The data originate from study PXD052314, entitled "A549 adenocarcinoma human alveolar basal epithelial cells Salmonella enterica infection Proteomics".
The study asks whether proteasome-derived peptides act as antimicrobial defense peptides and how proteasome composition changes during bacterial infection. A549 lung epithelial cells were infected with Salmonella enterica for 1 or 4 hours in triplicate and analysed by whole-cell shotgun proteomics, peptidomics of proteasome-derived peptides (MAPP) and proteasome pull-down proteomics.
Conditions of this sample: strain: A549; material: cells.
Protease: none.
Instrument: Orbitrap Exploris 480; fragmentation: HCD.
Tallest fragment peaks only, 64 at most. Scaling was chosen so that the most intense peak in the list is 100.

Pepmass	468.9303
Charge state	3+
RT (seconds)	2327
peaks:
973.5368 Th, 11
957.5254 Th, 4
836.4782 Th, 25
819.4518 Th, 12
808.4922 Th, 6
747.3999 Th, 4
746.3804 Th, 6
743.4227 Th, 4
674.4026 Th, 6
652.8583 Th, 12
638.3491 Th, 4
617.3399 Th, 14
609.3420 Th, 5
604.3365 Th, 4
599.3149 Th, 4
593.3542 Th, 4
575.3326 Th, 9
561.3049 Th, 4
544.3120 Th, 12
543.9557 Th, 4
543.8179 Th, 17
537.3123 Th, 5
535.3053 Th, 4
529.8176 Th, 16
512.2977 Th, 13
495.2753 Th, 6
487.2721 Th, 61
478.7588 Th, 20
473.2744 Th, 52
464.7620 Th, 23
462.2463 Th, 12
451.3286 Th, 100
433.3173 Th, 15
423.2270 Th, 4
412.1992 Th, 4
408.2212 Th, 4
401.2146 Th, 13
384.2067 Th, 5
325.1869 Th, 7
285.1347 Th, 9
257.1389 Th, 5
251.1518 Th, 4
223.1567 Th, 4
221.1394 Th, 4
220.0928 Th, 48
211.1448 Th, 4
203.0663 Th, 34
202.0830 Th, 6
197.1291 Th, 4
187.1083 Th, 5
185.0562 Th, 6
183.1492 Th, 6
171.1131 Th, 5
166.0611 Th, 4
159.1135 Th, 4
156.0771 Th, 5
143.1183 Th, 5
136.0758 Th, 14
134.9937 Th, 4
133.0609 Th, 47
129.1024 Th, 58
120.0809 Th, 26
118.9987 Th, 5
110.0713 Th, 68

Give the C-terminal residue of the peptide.
That is asparagine (N).

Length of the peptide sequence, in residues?
Number of residues: 12.

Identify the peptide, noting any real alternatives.
KVFHPNIHIVSN
ID confidence: 99%

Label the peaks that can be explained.
110.0713 (immonium H), 120.0809 (immonium F), 133.0609 (y1), 159.1135 (int(VS-CO)), 187.1083 (int(VS)), 202.0830 (y2-H2O), 203.0663 (y2-NH3), 211.1448 (b2-NH3), 220.0928 (y2), 223.1567 (int(IH-CO)), 251.1518 (int(IH)), 257.1389 (int(FH-CO)), 285.1347 (int(FH)), 325.1869 (int(PNI)), 462.2463 (int(HPNI)), 478.7588 (b8-NH3(2+)), 487.2721 (b8(2+)), 495.2753 (b4-NH3), 512.2977 (b4), 535.3053 (b9-NH3(2+)), 543.8179 (b9(2+)), 575.3326 (int(PNIHI)), 593.3542 (b10(2+)), 674.4026 (int(PNIHIV)), 819.4518 (b7-NH3), 836.4782 (b7), 973.5368 (b8)

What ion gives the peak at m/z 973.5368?
m/z 973.5368 = b8; the first 8 residues (KVFHPNIH), charge 1+.

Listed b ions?
b4, b7, b8, b9 and b10.